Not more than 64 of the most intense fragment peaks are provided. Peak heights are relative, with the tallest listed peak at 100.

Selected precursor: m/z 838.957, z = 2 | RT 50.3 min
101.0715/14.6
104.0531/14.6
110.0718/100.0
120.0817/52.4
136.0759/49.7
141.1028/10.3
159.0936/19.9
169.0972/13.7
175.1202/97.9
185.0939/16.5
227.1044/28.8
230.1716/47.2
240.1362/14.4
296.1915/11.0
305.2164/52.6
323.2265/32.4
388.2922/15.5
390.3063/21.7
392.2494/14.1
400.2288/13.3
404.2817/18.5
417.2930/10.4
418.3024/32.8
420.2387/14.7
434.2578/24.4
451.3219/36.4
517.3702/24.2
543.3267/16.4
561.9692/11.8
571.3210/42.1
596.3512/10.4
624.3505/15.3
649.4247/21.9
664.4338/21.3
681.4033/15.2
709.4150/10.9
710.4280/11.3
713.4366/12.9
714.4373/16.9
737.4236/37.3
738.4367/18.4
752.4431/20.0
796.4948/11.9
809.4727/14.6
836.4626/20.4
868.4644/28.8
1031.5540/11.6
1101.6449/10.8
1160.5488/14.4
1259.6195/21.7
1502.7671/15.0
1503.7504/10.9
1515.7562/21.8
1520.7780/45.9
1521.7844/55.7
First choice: [TMTpro]-IVFMTTNYIDR (90%)
Modified residues: a TMTpro tag on the N-terminus; Molecular formula: C70[13C]7H122N16[15N]2O21S; Cleavages seen: 4 of 10; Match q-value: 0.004; Protein match: Mitochondrial chaperone BCS1 (Bcs1l, Q9CZP5); Location: 326-336; Taxon: Mus musculus; Stretches of unproven order: M4-D10
Peak identities: 175.1202: y1; 1160.5488: y9; 1259.6195: y10; 418.3024: b1; 517.3702: b2; 664.4338: b3; 390.3063: a1; 104.0531: imm M; 120.0817: imm F; 136.0759: imm Y; 305.2164: cleaved tag

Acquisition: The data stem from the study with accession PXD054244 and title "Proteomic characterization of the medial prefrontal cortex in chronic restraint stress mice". Source species: Mus musculus. The sample: material: medial prefrontal cortex. The proteins had been digested by trypsin. Run on Orbitrap Fusion Lumos.